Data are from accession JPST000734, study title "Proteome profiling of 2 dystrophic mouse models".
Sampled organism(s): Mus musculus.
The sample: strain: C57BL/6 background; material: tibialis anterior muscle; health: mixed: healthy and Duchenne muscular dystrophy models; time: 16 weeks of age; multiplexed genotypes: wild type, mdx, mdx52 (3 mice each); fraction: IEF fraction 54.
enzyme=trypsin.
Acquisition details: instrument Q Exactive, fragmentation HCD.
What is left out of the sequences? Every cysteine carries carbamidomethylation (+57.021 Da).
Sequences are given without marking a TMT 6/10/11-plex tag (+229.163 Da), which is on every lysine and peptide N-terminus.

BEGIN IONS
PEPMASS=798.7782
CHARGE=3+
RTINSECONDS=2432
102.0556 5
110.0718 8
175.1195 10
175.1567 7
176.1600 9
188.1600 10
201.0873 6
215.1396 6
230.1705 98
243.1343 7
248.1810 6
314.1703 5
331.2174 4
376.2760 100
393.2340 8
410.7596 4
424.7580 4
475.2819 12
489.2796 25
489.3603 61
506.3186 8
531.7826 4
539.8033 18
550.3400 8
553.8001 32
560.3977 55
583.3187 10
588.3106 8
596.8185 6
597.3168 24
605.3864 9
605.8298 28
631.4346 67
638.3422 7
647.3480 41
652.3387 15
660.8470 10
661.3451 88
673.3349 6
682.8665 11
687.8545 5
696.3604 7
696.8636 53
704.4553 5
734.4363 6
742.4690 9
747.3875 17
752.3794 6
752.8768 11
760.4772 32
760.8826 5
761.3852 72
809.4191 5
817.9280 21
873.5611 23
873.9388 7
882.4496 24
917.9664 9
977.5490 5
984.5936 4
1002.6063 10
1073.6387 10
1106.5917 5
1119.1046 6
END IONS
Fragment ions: imm. E (102.0556) | AE internal (201.0873) | EL-CO internal (215.1396) | cleaved tag (230.1705) | EL internal (243.1343) | AEL internal (314.1703) | b1 (331.2174) | y1 (376.2760) | b3++ (424.7580) | b4++ (489.2796) | y2 (489.3603) | b5++ (553.8001) | y3 (560.3977) | b6-H2O++ (588.3106) | b6++ (597.3168) | y4 (631.4346) | b7-H2O++ (652.3387) | b7++ (661.3451) | b8-H2O++ (687.8545) | b8++ (696.8636) | y5-H2O (742.4690) | b9-H2O++ (752.3794) | b9-NH3++ (752.8768) | y5 (760.4772) | b9++ (761.3852) | b10-NH3++ (809.4191) | b10++ (817.9280) | y6 (873.5611) | b11-NH3++ (873.9388) | b11++ (882.4496) | b12++ (917.9664) | b4 (977.5490) | y7-H2O (984.5936) | y7 (1002.6063) | y8 (1073.6387) | b5 (1106.5917)
Ranking:
* TKCEESQAELEAALK, 99%
Modified residues: only the fixed ones
Formula: C94[13C]12H179N22[15N]3O34S
Error: +2.0 ppm
Share of listed intensity explained: 76%
Source protein: Myosin-3 (Myh3, P13541)
Protein positions: 1459-1473
Measured neutral mass: 2393.313 Da
Stretches of unproven order: K2-C3